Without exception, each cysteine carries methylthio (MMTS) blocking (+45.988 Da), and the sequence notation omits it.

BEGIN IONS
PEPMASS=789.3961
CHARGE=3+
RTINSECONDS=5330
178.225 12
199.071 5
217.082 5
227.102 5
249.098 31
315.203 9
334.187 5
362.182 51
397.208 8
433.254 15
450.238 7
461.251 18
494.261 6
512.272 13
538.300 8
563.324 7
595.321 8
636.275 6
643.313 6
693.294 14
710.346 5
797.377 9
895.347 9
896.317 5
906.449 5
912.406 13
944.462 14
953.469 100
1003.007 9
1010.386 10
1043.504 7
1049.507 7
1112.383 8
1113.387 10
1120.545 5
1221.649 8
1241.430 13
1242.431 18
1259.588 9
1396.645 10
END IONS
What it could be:
#1 (pyro)-QHLVPAEVLHSEHSSGLEGGATK - fairly high
Mods: cyclisation to pyroglutamate on the N-terminus
Chemical formula: C102H160N30O35
Protein's organism: Mus musculus
Residues the ladder does not order: Q1-H2, P5-L9, S11-E12, S14-K23
Ions assigned: SE-H2O internal (199.07), SE internal (217.08), b2 (249.10), a3 (334.19), b3 (362.18), VPAE internal (397.21), a4 (433.25), b4 (461.25), y10 (906.45), y19-H2O^2 (944.46), y19^2 (953.47), y20^2 (1003.01), y11 (1043.50), y13 (1259.59), y14 (1396.65)

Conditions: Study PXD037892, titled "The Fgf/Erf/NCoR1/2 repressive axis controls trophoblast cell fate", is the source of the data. Source species: Mus musculus. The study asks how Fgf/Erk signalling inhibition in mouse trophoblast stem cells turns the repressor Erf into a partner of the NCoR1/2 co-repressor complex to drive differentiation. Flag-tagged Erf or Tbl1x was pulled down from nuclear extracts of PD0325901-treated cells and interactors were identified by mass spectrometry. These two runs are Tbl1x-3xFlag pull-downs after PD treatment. The sample: strain: TSGFP trophoblast stem cell line; material: trophoblast stem cells; genotype: Tbl1x-3xFlag overexpression; treatment: PD0325901; dose: 3 µM; extract: anti-FLAG co-immunoprecipitation of nuclear extract, on-bead digest; method: Orbitrap Fusion Lumos. The peptides come from proteins digested with trypsin. The fragments were produced by HCD.